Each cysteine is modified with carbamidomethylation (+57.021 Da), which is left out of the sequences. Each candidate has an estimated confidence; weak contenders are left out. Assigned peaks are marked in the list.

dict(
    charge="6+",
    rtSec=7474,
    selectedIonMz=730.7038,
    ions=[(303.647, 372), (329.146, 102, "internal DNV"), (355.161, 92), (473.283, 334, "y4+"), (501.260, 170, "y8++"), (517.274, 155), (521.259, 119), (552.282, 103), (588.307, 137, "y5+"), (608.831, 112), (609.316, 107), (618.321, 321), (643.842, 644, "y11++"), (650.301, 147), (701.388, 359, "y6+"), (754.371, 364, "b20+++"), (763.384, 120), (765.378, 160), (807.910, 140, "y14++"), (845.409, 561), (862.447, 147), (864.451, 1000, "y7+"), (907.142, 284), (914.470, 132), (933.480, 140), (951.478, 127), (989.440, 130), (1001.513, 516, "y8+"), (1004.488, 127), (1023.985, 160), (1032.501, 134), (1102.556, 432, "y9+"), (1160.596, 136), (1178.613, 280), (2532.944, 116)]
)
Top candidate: TIGLKDSGIDKAEEYFHLENLYDIDNVALTHYIDNALR
Confidence: about even, 60%
Could also be: none
Measured neutral mass: 4378.179 Da

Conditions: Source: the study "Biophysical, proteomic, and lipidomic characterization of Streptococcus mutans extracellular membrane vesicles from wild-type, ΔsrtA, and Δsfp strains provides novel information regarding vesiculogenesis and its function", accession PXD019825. The sample was prepared from Streptococcus mutans serotype C. Experimental condition: material: cytoplasmic membrane; medium: Terleckyj defined medium; genotype: srtA deletion. The proteins had been digested by trypsin. Spectra from Q Exactive HF.